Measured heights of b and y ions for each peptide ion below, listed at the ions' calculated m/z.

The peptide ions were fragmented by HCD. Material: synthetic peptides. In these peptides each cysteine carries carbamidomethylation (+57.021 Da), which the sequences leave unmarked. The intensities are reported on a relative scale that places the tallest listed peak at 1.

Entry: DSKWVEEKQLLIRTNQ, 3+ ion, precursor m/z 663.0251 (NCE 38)
744.436; I=1.000 "y6+"
857.520; I=0.895 "y7+"
631.352; I=0.750 "y5+"
985.579; I=0.454 "y8+"
518.268; I=0.386 "y4+"
147.076; I=0.373 "y1+"
517.241; I=0.319 "b4+"
331.161; I=0.179 "b3+"
1113.674; I=0.080 "y9+"
261.119; I=0.068 "y2+"
203.066; I=0.065 "b2+"
362.167; I=0.058 "y3+"
735.917; I=0.047 "y12++"
874.394; I=0.046 "b7+"
373.179; I=0.043 "b6++"
1002.489; I=0.036 "b8+"
1242.716; I=0.035 "y10+"
565.777; I=0.033 "b9++"
828.957; I=0.029 "y13++"
686.383; I=0.027 "y11++"
501.748; I=0.016 "b8++"
621.862; I=0.014 "y10++"
622.320; I=0.010 "b10++"
166.084; I=0.007 "b3++"

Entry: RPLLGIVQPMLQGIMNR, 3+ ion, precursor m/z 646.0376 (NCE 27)
1059.544; I=1.000 "y9+"
877.562; I=0.817 "b8+"
530.276; I=0.702 "y9++"
650.435; I=0.577 "b6+"
718.366; I=0.509 "y6+"
590.308; I=0.464 "y5+"
831.451; I=0.457 "y7+"
749.503; I=0.349 "b7+"
487.811; I=0.335 "b9++"
439.285; I=0.284 "b8++"
537.351; I=0.179 "b5+"
962.491; I=0.138 "y8+"
1105.655; I=0.135 "b10+"
420.202; I=0.106 "y3+"
553.331; I=0.106 "b10++"
325.721; I=0.102 "b6++"
1218.739; I=0.095 "b11+"
375.255; I=0.095 "b7++"
609.873; I=0.094 "b11++"
702.413; I=0.079 "b13++"

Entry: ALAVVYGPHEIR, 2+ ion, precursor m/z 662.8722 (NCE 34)
871.442; I=1.000 "y7+"
970.510; I=0.779 "y8+"
256.166; I=0.774 "b3+"
708.379; I=0.651 "y6+"
185.128; I=0.431 "b2+"
355.234; I=0.354 "b4+"
651.357; I=0.238 "y5+"
1069.579; I=0.222 "y9+"
1140.616; I=0.211 "y10+"
436.225; I=0.166 "y7++"
288.203; I=0.151 "y2+"
485.759; I=0.121 "y8++"
175.119; I=0.088 "y1+"
354.693; I=0.080 "y6++"
454.302; I=0.062 "b5+"
535.293; I=0.052 "y9++"
570.812; I=0.045 "y10++"
417.246; I=0.039 "y3+"
554.305; I=0.027 "y4+"
1037.542; I=0.016 "b10+"
1150.625; I=0.007 "b11+"
908.499; I=0.006 "b9+"

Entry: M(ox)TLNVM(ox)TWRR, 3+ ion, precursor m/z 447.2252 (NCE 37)
175.119; I=1.000 "y1+"
489.751; I=0.585 "y7++"
546.293; I=0.386 "y8++"
259.153; I=0.206 "y3++"
432.729; I=0.202 "y6++"
249.090; I=0.158 "b2+"
309.677; I=0.150 "y4++"
383.195; I=0.119 "y5++"
618.347; I=0.110 "y4+"
517.299; I=0.062 "y3+"
596.816; I=0.053 "y9++"
331.220; I=0.049 "y2+"
362.174; I=0.047 "b3+"
765.382; I=0.036 "y5+"

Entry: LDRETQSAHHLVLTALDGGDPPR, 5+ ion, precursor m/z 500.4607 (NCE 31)
369.224; I=1.000 "y3+"
694.357; I=0.309 "b12++"
644.823; I=0.259 "b11++"
185.116; I=0.228 "y3++"
588.281; I=0.197 "b10++"
272.172; I=0.180 "y2+"
175.119; I=0.180 "y1+"
750.900; I=0.122 "b13++"
229.118; I=0.110 "b2+"
836.942; I=0.109 "b15++"
484.251; I=0.093 "y4+"
558.297; I=0.087 "b15+++"
598.294; I=0.085 "y6+"
500.935; I=0.083 "b13+++"
713.321; I=0.078 "y7+"
534.618; I=0.075 "b14+++"
463.241; I=0.067 "b12+++"
801.423; I=0.050 "b14++"
541.273; I=0.044 "y5+"
430.218; I=0.037 "b11+++"
634.334; I=0.033 "b17+++"
242.629; I=0.027 "y4++"
514.262; I=0.024 "b4+"
1038.496; I=0.020 "b9+"
893.484; I=0.018 "b16++"
299.651; I=0.014 "y6++"